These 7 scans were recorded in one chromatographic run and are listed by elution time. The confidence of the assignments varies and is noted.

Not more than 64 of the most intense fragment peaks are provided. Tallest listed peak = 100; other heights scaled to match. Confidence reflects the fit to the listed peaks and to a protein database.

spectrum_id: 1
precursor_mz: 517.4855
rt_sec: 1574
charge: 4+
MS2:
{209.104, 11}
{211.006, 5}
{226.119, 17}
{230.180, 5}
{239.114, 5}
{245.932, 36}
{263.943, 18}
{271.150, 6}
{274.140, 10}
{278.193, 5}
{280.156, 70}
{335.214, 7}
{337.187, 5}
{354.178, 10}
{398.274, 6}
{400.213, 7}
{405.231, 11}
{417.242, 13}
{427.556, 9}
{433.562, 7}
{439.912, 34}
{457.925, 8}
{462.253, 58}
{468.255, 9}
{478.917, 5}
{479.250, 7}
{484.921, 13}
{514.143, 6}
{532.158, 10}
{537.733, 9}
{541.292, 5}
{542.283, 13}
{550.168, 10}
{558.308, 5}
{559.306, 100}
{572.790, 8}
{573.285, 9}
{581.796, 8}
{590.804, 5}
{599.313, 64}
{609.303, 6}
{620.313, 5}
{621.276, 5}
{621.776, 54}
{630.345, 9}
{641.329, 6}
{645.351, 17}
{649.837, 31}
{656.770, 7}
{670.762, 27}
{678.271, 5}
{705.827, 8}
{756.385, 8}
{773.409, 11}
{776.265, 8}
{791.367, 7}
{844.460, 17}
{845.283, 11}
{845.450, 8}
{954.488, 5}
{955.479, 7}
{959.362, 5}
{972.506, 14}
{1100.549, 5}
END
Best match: HAS(+79.97)SSPES(+79.97)PK(+4.03)PAPAPGSHR(+6.02) (tentative); or HASSS(+79.97)PES(+79.97)PK(+4.03)PAPAPGSHR(+6.02) (doubtful); or HASS(+79.97)SPES(+79.97)PK(+4.03)PAPAPGSHR(+6.02) (doubtful)
Too few site-determining ions to place the modification firmly.
Source protein: Serine/arginine repetitive matrix protein 2 (SRRM2, Q9UQ35)
Location: 433-451
Measured neutral mass: 2065.913 Da
Peak identities (top candidate):
405.231 y3
462.253 y4
559.306 y5
280.156 y5(2+)
630.345 y6
209.104 b2
550.168 b5
776.265 b7
670.762 b12(2+)
541.292 y5-18
542.283 y5-17
271.150 y5-18(2+)
532.158 b5-18
845.283 b8-98
537.733 b10-98(2+)
621.776 b12-98(2+)
705.827 b14-98(2+)
226.119 internal APG
230.180 internal PK(+4.03)
337.187 internal PAPA
398.274 internal PK(+4.03)PA

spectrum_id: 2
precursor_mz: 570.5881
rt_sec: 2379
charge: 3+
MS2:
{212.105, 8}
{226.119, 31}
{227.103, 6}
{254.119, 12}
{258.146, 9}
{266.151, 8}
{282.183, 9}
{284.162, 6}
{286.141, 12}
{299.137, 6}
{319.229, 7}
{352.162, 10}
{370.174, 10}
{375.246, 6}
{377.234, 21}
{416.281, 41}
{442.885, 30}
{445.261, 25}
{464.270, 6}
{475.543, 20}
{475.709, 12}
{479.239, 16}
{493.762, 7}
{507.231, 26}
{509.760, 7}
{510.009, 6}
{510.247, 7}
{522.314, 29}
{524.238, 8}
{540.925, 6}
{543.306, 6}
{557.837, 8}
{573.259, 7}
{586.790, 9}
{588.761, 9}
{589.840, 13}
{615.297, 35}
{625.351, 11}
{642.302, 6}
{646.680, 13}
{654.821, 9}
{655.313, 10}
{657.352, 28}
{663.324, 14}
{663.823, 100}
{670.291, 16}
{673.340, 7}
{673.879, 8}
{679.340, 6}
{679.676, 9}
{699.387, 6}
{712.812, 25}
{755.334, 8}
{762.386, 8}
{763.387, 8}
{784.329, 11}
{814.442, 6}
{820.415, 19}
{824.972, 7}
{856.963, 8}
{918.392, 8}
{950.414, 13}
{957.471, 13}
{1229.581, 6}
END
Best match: GEVPGGSAHYGGPS(+79.97)PEK(+4.03) (confident)
Elemental formula: C70H101[2H]4N20O28P
Mass error: +1.7 ppm
Bond coverage: 5 of 16
Source protein: ATP-dependent DNA helicase Q5 (RECQL5, O94762)
Location: 714-730
Measured neutral mass: 1708.742 Da
Peak identities:
377.234 y3
755.334 y7
918.392 y8
712.812 y14(2+)
475.543 y14(3+)
286.141 b3
655.313 b8
543.306 y5-98
657.352 y7-98
820.415 y8-98
957.471 y9-98
479.239 y9-98(2+)
586.790 y12-98(2+)
1229.581 y13-98
615.297 y13-98(2+)
663.823 y14-98(2+)
258.146 a3
212.105 internal PGG
299.137 internal PGGS
370.174 internal PGGSA
507.231 internal PGGSAH

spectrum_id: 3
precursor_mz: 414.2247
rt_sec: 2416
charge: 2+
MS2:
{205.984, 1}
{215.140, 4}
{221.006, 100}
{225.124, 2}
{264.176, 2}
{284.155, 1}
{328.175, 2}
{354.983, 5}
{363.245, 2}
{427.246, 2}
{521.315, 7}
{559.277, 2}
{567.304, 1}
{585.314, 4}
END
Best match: ELGTVM(+15.99)R(+6.02) (leaning)
Measured neutral mass: 826.435 Da
Peak identities:
328.175 y2
427.246 y3
585.314 y5
264.176 y2-64
363.245 y3-64
521.315 y5-64
567.304 y5-18
284.155 y5-18(2+)
225.124 b2-18
215.140 a2

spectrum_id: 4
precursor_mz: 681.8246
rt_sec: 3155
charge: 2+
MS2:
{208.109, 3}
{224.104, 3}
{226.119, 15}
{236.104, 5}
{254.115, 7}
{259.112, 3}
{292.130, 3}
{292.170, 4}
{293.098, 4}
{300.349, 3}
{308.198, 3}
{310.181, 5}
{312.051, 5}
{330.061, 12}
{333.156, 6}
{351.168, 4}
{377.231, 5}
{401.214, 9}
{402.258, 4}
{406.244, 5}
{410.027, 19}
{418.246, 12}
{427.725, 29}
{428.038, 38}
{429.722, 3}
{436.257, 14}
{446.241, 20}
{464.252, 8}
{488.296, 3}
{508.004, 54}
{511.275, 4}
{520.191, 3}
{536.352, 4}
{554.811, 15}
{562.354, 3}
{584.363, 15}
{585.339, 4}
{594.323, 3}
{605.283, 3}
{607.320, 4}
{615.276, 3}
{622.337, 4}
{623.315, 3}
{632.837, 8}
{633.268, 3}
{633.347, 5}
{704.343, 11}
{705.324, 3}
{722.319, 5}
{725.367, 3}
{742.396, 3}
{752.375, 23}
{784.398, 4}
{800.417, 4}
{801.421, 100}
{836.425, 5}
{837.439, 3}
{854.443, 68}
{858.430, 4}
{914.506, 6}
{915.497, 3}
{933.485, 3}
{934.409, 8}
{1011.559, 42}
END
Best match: SS(+79.97)PPLPPPAEER(+6.02) (leaning); or S(+79.97)SPPLPPPAEER(+6.02) (doubtful)
Too few site-determining ions to place the modification firmly.
Source protein: Protein capicua homolog (CIC, Q96RK0)
Location: 2154-2165
Measured neutral mass: 1361.635 Da
Peak identities (top candidate):
310.181 y2
607.320 y5
801.421 y7
401.214 y7(2+)
914.506 y8
1011.559 y9
554.811 y10(2+)
292.170 y2-18
784.398 y7-17
254.115 b3-98
351.168 b4-98
464.252 b5-98
632.837 p-98(2+)
308.198 internal PPL

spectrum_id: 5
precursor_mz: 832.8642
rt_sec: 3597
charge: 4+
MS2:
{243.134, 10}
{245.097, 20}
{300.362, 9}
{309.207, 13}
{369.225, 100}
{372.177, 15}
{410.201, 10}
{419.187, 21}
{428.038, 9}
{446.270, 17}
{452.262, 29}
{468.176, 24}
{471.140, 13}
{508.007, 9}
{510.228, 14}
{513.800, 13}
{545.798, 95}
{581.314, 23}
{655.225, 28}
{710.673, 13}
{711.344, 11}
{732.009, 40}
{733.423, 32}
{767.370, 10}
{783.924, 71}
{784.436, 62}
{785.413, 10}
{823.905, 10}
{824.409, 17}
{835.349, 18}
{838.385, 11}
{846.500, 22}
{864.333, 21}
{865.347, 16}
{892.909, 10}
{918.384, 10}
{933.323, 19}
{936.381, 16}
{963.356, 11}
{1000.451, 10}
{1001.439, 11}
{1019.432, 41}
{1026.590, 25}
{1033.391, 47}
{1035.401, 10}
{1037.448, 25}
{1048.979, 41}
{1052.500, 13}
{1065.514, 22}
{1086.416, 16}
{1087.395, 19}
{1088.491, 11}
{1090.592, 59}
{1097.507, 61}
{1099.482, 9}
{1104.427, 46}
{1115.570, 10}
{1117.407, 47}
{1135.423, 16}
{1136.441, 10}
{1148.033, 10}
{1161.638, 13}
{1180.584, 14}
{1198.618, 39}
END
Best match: S(+79.97)PHS(+79.97)PSPIATPPSQSSSC(+57.02)SDAPM(+15.99)LSTVHSAK(+4.03) (leaning); or S(+79.97)PHSPS(+79.97)PIATPPSQSSSC(+57.02)SDAPM(+15.99)LSTVHSAK(+4.03) (doubtful); or SPHS(+79.97)PS(+79.97)PIATPPSQSSSC(+57.02)SDAPM(+15.99)LSTVHSAK(+4.03) (doubtful)
Too few site-determining ions to place the modification firmly.
Source protein: Bcl-2-associated transcription factor 1 (BCLAF1, Q9NYF8)
Location: 225-255
Measured neutral mass: 3327.428 Da
Peak identities (top candidate):
309.207 y3
446.270 y4
733.423 y7
846.500 y8
1090.592 y10
545.798 y10(2+)
1161.638 y11
581.314 y11(2+)
892.909 y17(2+)
1000.451 y19(2+)
1048.979 y20(2+)
1097.507 y21(2+)
732.009 y21(3+)
1148.033 y22(2+)
1135.423 b10
1026.590 y10-64
513.800 y10-64(2+)
1065.514 y21-64(2+)
1088.491 y21-18(2+)
471.140 b4-98
655.225 b6-98
1037.448 b10-98
1117.407 b10-18
245.097 internal PM(+15.99)
410.201 internal PPSQ

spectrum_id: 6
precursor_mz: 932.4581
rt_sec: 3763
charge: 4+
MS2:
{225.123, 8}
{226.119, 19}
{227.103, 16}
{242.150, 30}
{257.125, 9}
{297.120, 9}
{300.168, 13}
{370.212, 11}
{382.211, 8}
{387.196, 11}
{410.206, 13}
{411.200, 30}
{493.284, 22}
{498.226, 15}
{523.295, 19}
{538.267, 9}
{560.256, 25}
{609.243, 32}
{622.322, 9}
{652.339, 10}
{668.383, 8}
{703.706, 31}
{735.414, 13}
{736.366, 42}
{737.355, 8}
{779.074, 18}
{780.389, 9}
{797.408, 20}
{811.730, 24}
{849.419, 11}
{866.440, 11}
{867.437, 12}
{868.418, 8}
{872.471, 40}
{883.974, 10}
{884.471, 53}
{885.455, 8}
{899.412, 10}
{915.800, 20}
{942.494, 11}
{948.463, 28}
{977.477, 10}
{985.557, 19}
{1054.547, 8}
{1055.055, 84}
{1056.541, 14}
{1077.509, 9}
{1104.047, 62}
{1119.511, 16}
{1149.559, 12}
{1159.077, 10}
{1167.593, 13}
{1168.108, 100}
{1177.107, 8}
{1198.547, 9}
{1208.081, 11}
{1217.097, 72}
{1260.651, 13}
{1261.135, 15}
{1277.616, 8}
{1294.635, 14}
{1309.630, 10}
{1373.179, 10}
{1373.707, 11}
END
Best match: LQQGAGLESPQGQPEPGAAS(+79.97)PQR(+6.02)QQDLHLESPQR(+6.02) (fairly confident)
Elemental formula: C140[13C]12H245N50O57P
Mass error: +2.2 ppm
Bond coverage: 13 of 33
Source protein: Coiled-coil domain-containing protein 86 (CCDC86, Q9H6F5)
Location: 72-105
Measured neutral mass: 3725.803 Da
Peak identities:
493.284 y4
622.322 y5
735.414 y6
872.471 y7
985.557 y8
1104.047 y19(2+)
736.366 y19(3+)
1217.097 y21(2+)
811.730 y21(3+)
1309.630 y23(2+)
948.463 y25(3+)
977.477 y26(3+)
242.150 b2
370.212 b3
668.383 b7
797.408 b8
1294.635 b13
942.494 y16-98(2+)
1055.055 y19-98(2+)
1168.108 y21-98(2+)
1208.081 y21-18(2+)
1260.651 y23-98(2+)
225.123 b2-17
410.206 b4-17
538.267 b6-17
780.389 b8-17
866.440 b9-18
867.437 b9-17
1149.559 b12-17
1277.616 b13-17
1373.707 b14-18
226.119 internal PQ
227.103 internal PE
257.125 internal QQ
411.200 internal PQGQ

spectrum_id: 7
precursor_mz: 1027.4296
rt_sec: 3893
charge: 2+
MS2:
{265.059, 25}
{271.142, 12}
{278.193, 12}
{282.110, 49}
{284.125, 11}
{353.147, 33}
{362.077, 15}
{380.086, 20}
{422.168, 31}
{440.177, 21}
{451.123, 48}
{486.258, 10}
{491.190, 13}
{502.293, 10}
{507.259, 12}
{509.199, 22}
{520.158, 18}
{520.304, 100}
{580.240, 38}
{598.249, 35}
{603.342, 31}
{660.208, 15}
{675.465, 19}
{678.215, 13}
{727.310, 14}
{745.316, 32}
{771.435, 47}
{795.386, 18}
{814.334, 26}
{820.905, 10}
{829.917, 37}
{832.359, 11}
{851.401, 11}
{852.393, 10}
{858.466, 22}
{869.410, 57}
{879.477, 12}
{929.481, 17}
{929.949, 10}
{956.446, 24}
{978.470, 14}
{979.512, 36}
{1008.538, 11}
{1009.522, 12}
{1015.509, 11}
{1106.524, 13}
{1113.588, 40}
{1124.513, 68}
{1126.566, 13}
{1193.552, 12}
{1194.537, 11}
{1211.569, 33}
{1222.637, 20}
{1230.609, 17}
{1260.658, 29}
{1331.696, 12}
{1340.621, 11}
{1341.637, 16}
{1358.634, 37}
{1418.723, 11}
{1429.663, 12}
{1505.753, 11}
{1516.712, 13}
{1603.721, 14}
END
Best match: S(+79.97)PDASSAFSPASPAT(+79.97)PNGTK(+4.03) (confident)
Elemental formula: C80H122[2H]4N22O37P2
Mass error: +3.2 ppm
Bond coverage: 11 of 19
Source protein: mRNA export factor GLE1 (GLE1, Q53GS7)
Location: 88-107
Measured neutral mass: 2052.845 Da
Peak identities:
520.304 y5
869.410 y8
956.446 y9
1124.513 y11
1211.569 y12
1358.634 y13
1429.663 y14
1516.712 y15
1603.721 y16
265.059 b2
380.086 b3
451.123 b4
502.293 y5-18
603.342 y6-98
771.435 y8-98
851.401 y8-18
852.393 y8-17
858.466 y9-98
929.481 y10-98
1106.524 y11-18
1113.588 y12-98
1193.552 y12-18
1194.537 y12-17
1260.658 y13-98
1340.621 y13-18
1331.696 y14-98
1418.723 y15-98
1505.753 y16-98
282.110 b3-98
362.077 b3-18
353.147 b4-98
440.177 b5-98
598.249 b7-98
678.215 b7-18
745.316 b8-98
832.359 b9-98
284.125 internal PDA

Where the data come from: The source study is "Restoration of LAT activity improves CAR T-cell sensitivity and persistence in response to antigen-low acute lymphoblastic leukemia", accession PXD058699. The sample comes from Homo sapiens. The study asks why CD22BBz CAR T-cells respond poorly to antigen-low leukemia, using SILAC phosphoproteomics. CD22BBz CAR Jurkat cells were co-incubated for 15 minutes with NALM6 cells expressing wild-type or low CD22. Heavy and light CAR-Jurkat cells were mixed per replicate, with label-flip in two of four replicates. Sample details: strain: Jurkat (CD22BBz CAR clone) co-incubated with NALM6; material: cells; time: 15 min co-incubation; extract: phosphopeptides (TiO2 and Fe-NTA enrichment); fraction: high pH fraction 11. The peptides result from digestion with trypsin. The mass spectrometer used was Q Exactive HF-X, with HCD as the fragmentation method.